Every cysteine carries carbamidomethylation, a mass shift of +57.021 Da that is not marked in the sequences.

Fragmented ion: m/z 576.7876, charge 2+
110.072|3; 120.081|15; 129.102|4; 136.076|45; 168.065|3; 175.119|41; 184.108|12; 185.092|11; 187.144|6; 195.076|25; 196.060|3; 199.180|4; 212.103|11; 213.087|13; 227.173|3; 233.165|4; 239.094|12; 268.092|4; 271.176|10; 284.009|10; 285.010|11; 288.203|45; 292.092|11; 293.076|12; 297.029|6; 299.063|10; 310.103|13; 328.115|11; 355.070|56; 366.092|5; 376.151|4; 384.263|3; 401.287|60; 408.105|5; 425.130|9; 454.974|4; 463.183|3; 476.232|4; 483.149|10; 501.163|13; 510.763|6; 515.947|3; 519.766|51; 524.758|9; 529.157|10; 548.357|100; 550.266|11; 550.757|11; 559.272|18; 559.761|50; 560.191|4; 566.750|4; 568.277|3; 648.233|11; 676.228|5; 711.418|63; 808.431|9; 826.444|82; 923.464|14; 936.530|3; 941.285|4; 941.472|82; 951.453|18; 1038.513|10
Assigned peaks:
  175.119 y(1)
  288.203 y(2)
  401.287 y(3)
  548.357 y(4)
  711.418 y(5)
  826.444 y(6)
  941.472 y(7)
  519.766 y(8)²⁺
  212.103 b(2)
  271.176 y(2)-NH3
  384.263 y(3)-NH3
  808.431 y(6)-H2O
  923.464 y(7)-H2O
  510.763 y(8)-H2O²⁺
  195.076 b(2)-NH3
  310.103 b(3)-NH3
  425.130 b(4)-NH3
  184.108 a(2)
  568.277 parent-NH3²⁺
  185.092 internal PD-CO
  199.180 internal LL-CO
  213.087 internal PD
  227.173 internal LL
  328.115 internal PDD
  120.081 immonium F
  136.076 immonium Y
Call: NPDDYFLLR, probability 99%
Elemental formula: C53H77N13O16; Matched intensity: 67%; Cleavages seen: 8 of 8; Order not fixed by the main ion series: none

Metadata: Sampled organism(s): Homo sapiens. Fragmented using HCD.